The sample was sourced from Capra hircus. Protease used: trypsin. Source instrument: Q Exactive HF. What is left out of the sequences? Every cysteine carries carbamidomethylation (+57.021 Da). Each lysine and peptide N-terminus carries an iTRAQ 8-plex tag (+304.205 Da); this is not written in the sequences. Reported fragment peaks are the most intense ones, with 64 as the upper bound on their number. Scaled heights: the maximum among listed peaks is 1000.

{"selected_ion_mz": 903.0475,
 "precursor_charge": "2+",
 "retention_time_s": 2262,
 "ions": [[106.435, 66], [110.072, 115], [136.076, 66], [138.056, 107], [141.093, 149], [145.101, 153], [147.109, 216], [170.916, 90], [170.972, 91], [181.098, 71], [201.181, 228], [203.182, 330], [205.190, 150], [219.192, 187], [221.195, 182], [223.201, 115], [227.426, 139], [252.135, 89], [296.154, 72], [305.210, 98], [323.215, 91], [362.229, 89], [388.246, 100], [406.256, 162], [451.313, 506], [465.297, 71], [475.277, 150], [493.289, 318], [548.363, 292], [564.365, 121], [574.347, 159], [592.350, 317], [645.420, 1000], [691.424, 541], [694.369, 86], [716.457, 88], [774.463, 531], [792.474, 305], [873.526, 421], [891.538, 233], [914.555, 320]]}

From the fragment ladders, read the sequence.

Given a precursor m/z of 903.0475 and a charge of 2+, the neutral mass equals 1804.080 Da.

Reading the y ions from the C-terminus, with water plus a proton (19.018) as the start:
y1 451.313: +432.295 = K(+304.21)
y2 548.363: +97.050 = P
y3 645.420: +97.057 = P
y4 716.457: +71.037 = A
y6 914.555: +198.098 = perhaps P + T (order unknown)
Beyond the last y ion, up to the whole peptide (MH+): 890.53 = an unassigned stretch

b series (read from the N-terminus; start 1.007, a proton):
b1 406.256: +405.249 = T with the terminal +304.21
b2 493.289: +87.033 = S
b3 592.350: +99.061 = V
b4 691.424: +99.074 = V
b5 792.474: +101.050 = T
b6 891.538: +99.064 = V

Result: TSVVTV[198.098]APPK, incomplete where a mass is shown.

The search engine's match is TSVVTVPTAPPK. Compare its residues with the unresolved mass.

PT accounts for the 198.098 gap (calc. 198.100).
Its calculated mass is 1804.092 Da, and the precursor gives 1804.080.

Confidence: near certain
Peak assignments:
y3 645.42
b4 691.42
b5-H2O 774.46
y1 451.31
b6-H2O 873.53
y6 914.56
b2 493.29
b3 592.35
b5 792.47
y2 548.36
b6 891.54
b1 406.26
b3-H2O 574.35
b2-H2O 475.28
a3 564.37
tag ion 305.21
y4 716.46
a2 465.30